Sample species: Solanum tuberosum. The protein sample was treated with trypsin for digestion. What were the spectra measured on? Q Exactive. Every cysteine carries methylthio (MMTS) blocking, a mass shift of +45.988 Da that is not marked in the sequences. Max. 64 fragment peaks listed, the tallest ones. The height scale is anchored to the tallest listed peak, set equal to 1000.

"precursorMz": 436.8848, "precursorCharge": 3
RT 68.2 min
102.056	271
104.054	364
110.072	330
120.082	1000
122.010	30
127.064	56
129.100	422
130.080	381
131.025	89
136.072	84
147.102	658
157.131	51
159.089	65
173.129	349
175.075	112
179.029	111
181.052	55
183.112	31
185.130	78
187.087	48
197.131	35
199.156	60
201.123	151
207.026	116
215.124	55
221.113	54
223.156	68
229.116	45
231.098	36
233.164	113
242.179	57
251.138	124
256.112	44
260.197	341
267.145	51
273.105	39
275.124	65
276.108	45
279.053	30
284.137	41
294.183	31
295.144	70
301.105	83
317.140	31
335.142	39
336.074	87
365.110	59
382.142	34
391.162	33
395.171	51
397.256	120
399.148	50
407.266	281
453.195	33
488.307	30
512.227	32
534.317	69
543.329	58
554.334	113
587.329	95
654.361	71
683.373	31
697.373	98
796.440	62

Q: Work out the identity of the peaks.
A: 260.20 is y2 +LK, 407.27 is y3 +F, 554.33 is y4 +F, 683.37 is y5 +E, 399.15 is b3 +NM[+15.9949]H, 512.23 is b4 +I, 391.16 is NEF internal, 102.06 is imm(E), 104.05 is imm(M), 110.07 is imm(H), 120.08 is imm(F)

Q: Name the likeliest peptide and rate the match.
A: NM[+15.9949]HINEFFLK
Chance of being right: 0.98

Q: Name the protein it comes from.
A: Probable linoleate 9S-lipoxygenase 7 (LOX1.7, O22507), residues 116 to 125 (not unique: other genes encoding it, 3).